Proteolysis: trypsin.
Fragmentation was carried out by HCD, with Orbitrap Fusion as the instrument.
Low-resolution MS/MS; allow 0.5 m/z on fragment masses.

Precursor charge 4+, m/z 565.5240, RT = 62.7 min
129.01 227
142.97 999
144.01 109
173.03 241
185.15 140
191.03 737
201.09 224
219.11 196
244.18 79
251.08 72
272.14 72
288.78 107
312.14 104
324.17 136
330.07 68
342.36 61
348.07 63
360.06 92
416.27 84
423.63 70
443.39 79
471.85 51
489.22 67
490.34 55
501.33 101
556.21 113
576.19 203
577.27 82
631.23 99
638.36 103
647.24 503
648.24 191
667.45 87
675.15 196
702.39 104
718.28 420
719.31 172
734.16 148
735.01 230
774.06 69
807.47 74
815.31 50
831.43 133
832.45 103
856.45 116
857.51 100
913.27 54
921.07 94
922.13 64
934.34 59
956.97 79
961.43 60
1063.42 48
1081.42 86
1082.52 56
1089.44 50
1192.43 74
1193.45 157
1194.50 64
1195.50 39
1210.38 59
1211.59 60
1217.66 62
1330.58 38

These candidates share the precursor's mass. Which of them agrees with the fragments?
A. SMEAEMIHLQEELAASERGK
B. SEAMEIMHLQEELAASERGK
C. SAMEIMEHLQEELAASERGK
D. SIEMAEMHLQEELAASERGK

Candidate A. b and y ions that find a matching peak: 20 for A, 16 for B, 15 for C and 16 for D.

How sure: 99%
Ions assigned: 360.06 (y3 +RGK) | 489.22 (y4 +E) | 576.19 (y5 +S) | 288.78 (y5 2+) | 647.24 (y6 +A) | 324.17 (y6 2+) | 718.28 (y7 +A) | 831.43 (y8 +L) | 416.27 (y8 2+) | 1089.44 (y10 +EE) | 1217.66 (y11 +Q) | 1330.58 (y12 +L) | 734.16 (y13 2+ +H) | 856.45 (y15 2+ +MI) | 921.07 (y16 2+ +E) | 219.11 (b2 +SM) | 348.07 (b3 +E) | 129.01 (y1-H2O) | 330.07 (b3-H2O) | 191.03 (a2) | 577.27 (y5 isotope) | 648.24 (y6 isotope) | 719.31 (y7 isotope)